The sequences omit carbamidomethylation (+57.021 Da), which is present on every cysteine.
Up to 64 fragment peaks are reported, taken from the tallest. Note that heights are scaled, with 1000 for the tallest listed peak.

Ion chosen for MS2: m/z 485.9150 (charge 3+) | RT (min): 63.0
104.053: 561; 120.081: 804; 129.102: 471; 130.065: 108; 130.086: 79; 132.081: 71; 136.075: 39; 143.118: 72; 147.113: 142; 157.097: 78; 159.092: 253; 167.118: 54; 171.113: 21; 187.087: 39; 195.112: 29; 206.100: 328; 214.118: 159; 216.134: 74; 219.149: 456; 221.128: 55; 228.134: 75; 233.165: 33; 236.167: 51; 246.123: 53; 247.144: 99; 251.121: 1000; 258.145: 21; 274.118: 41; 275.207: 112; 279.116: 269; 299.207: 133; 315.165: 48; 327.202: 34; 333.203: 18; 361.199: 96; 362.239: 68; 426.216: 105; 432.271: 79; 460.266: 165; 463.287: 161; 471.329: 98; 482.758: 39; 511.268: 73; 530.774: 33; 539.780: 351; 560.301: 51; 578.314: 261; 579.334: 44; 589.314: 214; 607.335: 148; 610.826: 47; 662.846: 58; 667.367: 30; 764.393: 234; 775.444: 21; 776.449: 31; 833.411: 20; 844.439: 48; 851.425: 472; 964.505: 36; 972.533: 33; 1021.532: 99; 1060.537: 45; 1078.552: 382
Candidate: MFVGGLSWDTSKK
Conf.: very high, 99%
Mods: none | Theoretical neutral mass: 1454.7228 Da | Share of listed intensity explained: 81% | Backbone bonds with an ion: 12 of 12 | Source protein: Heterogeneous nuclear ribonucleoprotein A/B (Hnrnpab, Q99020) | Position in protein: 77-89 | Taxon: Mus musculus
Peak identities: y1 = 147.113; y2 = 275.207; y3 = 362.239; y4 = 463.287; y5 = 578.314; y6 = 764.393; y7 = 851.425; y7++ = 426.216; y8 = 964.505; y8++ = 482.758; y9 = 1021.532; y9++ = 511.268; y10 = 1078.552; y10++ = 539.780; y11++ = 589.314; y12++ = 662.846; b2 = 279.116; y1-H2O = 129.102; y1-NH3 = 130.086; y5-H2O = 560.301; y7-H2O = 833.411; y10-H2O = 1060.537; y10-H2O++ = 530.774; a2 = 251.121; int(GL-CO) = 143.118; int(VG) = 157.097; int(GL) = 171.113; int(VGG) = 214.118; int(SK) = 216.134; int(FV-CO) = 219.149; int(GGL) = 228.134; int(SW-CO) = 246.123; int(FV) = 247.144; int(GLS) = 258.145; int(SW) = 274.118; int(GGLS) = 315.165; int(VGGL) = 327.202; imm(M) = 104.053; imm(F) = 120.081; imm(W) = 159.092

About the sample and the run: The sample is from Mus musculus. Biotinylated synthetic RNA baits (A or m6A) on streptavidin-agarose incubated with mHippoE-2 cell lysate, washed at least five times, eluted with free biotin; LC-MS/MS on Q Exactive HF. The sample: strain: mHippoE-2; material: hippocampal cell line lysate; extract: RNA pulldown, streptavidin-agarose, biotin elution. The enzyme used for digestion was trypsin. Instrument: Q Exactive HF.